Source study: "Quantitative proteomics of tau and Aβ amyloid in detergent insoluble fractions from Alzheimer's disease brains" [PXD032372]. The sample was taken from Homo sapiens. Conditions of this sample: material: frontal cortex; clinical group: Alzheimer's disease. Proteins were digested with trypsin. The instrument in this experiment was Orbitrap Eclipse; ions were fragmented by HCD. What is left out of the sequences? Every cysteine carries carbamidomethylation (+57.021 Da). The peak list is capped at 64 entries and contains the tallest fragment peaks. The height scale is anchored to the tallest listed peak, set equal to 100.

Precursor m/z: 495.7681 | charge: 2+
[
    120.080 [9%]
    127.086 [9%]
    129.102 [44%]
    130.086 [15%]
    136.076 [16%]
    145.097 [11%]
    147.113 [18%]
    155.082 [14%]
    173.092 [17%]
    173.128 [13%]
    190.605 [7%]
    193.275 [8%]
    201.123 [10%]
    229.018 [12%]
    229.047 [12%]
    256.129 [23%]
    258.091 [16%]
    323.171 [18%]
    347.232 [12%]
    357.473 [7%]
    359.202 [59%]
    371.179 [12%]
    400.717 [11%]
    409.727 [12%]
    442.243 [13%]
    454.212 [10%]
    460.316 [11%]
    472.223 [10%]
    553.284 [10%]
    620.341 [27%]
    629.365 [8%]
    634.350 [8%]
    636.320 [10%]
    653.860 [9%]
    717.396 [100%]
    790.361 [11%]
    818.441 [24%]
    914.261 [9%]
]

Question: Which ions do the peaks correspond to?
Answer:
mz,ion
147.113,y1+
347.232,y3+
460.316,y4+
620.341,y5+
717.396,y6+
359.202,y6++
818.441,y7+
409.727,y7++
173.092,b2+
129.102,y1-H2O+
130.086,y1-NH3+
400.717,y7-H2O++
155.082,b2-H2O+
256.129,b3-H2O+
145.097,a2+
173.128,int TV-CO
201.123,int TV
258.091,int PC
472.223,int TPCI

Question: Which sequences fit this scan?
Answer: ATTPCITVK [0.99]

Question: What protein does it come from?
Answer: E3 ubiquitin-protein ligase HECW2 (HECW2, Q9P2P5), residues 152 to 160.

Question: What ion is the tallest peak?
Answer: m/z 717.396 represents y6+, namely the last 6 residues (PCITVK), charge 1+.

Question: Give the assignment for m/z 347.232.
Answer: Peak m/z 347.232 -> y3+: the last 3 residues (TVK), charge 1+.

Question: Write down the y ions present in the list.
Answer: y1, y3, y4, y5, y6 and y7.